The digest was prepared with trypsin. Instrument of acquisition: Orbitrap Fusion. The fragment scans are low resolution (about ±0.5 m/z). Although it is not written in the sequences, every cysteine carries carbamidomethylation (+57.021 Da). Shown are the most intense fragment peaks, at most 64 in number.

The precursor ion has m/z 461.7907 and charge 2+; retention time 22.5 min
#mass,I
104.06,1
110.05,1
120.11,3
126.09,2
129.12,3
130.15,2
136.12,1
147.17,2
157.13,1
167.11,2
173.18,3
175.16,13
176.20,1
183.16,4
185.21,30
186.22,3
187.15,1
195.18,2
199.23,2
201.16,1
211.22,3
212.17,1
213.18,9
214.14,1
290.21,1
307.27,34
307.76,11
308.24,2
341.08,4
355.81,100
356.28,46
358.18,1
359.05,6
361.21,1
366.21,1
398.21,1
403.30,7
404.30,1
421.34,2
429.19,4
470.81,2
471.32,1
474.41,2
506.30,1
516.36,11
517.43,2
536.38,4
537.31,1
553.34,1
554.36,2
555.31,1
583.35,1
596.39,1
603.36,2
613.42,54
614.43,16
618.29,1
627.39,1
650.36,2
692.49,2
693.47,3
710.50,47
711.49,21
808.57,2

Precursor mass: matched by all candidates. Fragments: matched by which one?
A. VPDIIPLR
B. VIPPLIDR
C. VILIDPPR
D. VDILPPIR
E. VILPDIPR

B; VIPPLIDR.

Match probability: 99%
Fragment assignments: 175.16 y1, 185.21 a2, 195.18 b2-H2O, 213.18 b2, 307.27 y5²⁺, 355.81 y6²⁺, 403.30 y3, 404.30 y3+i, 516.36 y4, 517.43 y4+i, 613.42 y5, 614.43 y5+i, 692.49 y6-H2O, 693.47 y6-NH3, 710.50 y6, 711.49 y6+i